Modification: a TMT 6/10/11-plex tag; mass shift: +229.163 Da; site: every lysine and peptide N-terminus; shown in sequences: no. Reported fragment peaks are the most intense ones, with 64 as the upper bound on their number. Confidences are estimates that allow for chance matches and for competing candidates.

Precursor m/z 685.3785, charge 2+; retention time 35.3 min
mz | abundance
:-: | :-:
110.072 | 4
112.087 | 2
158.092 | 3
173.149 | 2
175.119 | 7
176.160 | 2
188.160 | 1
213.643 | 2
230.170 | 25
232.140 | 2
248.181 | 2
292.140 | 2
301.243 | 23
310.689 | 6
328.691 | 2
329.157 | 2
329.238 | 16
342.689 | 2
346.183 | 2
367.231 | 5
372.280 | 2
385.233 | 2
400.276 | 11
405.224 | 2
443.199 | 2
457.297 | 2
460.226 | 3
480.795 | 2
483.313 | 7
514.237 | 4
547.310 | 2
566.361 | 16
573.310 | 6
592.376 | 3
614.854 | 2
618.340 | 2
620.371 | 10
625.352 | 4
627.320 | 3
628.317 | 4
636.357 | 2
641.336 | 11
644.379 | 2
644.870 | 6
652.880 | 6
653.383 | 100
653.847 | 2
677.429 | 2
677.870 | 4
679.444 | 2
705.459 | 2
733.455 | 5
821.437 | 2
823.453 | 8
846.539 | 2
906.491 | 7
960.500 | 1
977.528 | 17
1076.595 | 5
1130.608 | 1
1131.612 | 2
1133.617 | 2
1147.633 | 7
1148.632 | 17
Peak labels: 175.119 y1, 232.140 y2, 346.183 y3, 460.226 y4, 573.310 y5, 823.453 y7, 329.238 b1, 400.276 b2, 547.310 b3, 158.092 y1-17, 329.157 y3-17, 443.199 y4-17, 906.491 y8-64, 977.528 y9-64, 483.313 b3-64, 620.371 b4-64, 733.455 b5-64, 846.539 b6-64, 301.243 a1, 372.280 a2, 653.383 p-64^2, 110.072 imm H, 112.087 imm R-17, 230.170 tag ion
Suggested sequence: VAM(ox)HILNNGR
ID confidence: confident, 99%
PTMs: oxidation on M3
Chemical formula: C55[13C]4H101N18[15N]O16S
Calculated mass: 1368.7499 Da
Mass error: -5.4 ppm
Explained intensity: 65%
Cleavages seen: 8 of 9
Organism: Equus caballus
Precursor neutral mass: 1368.742 Da
Residues the ladder does not order: H4-I5

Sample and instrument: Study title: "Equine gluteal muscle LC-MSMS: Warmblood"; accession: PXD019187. Organism(s): Equus caballus. The sample: strain: Warmblood; material: gluteus medius muscle; mixed groups: myofibrillar myopathy and control horses in one TMT10 set; extract: RIPA buffer protein extract, tryptic peptides. enzyme=trypsin. The mass spectrometer used for acquisition was Q Exactive HF.